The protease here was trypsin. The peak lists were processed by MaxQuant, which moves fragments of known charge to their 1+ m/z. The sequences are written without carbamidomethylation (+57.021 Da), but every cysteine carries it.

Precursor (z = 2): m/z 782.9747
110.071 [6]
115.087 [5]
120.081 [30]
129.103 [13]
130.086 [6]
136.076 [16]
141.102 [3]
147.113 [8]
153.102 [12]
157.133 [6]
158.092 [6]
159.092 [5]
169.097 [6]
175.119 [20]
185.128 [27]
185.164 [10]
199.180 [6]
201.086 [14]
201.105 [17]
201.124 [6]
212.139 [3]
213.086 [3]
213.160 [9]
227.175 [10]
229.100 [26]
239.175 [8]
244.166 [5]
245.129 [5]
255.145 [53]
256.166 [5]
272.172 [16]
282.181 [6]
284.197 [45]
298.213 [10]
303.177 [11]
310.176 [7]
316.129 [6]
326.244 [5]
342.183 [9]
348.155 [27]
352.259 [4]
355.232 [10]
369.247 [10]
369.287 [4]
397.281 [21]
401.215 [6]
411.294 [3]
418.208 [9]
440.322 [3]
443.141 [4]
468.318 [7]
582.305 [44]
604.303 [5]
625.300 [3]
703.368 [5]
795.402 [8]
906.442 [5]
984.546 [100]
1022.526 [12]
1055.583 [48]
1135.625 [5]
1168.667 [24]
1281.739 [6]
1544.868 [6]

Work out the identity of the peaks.
  175.119 y1 +R
  303.177 y3 +GA
  604.303 y6 +TAE
  703.368 y7 +V
  984.546 y10 +PAL
  1055.583 y11 +A
  1168.667 y12 +L
  1281.739 y13 +L
  185.128 b2 +AL
  284.197 b3 +V
  397.281 b4 +L
  158.092 y1-17
  157.133 a2
  369.287 a4
  282.181 int(LAP)
  298.213 int(LLA)
  326.244 int(LVL)

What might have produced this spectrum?
ALVLLAPALVTAEGAR, secure

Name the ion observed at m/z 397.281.
m/z 397.281 is identified as b4, representing the first 4 residues (ALVL), charge 1+.

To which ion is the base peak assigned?
At m/z 984.546: y10, corresponding to the last 10 residues (PALVTAEGAR), charge 1+.

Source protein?
SFRICE_035384 (SFRICE_035384, A0A2H1WKM8, Spodoptera frugiperda), residues 280 to 295.

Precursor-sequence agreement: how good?
The calculated m/z comes out at 782.9747, for an error of 0.0 ppm.